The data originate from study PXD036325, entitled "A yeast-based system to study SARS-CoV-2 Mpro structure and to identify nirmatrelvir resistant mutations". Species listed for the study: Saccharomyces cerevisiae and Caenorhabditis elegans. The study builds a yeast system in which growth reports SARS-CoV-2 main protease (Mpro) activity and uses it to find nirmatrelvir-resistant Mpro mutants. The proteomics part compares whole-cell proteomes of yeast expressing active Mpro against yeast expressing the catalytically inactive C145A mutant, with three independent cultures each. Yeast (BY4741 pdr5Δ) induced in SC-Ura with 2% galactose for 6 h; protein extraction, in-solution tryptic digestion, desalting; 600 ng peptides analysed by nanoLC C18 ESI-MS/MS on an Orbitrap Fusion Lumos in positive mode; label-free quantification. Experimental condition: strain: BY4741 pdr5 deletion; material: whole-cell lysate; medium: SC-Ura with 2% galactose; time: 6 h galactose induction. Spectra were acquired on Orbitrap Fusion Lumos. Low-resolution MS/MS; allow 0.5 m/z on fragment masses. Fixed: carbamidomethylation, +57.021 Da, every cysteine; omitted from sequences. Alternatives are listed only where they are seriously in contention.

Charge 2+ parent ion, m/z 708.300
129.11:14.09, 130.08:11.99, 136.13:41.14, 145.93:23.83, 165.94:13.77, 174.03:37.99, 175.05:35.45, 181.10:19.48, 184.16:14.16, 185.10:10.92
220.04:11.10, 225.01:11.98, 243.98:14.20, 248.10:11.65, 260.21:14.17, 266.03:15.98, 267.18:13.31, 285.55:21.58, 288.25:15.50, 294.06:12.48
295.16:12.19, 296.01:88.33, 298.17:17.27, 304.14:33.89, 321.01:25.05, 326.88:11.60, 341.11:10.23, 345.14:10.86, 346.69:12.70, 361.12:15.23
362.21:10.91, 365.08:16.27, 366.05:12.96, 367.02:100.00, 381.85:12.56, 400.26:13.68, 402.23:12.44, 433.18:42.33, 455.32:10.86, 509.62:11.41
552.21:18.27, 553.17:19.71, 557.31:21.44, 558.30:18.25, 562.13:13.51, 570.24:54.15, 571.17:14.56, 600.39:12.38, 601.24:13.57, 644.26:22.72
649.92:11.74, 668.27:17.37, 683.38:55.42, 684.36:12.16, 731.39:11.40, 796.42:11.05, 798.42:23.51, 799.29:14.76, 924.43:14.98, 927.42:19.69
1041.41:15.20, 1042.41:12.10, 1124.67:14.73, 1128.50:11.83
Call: [Acetyl]-MNSNEDIHEER (confidence 0.99)
Intensity explained: 29% | Bond coverage: 9 of 10 | Precursor neutral mass: 1414.585 Da | Order taken from the database: E10-R11
Marked peaks:
mz,ion
174.03,b1
304.14,y2
433.18,y3
552.21,y4-H2O
570.24,y4
571.17,y4 iso1
601.24,b5-NH3
683.38,y5
684.36,y5 iso1
798.42,y6
799.29,y6 iso1
927.42,y7
1041.41,y8
1042.41,y8 iso1
1128.50,y9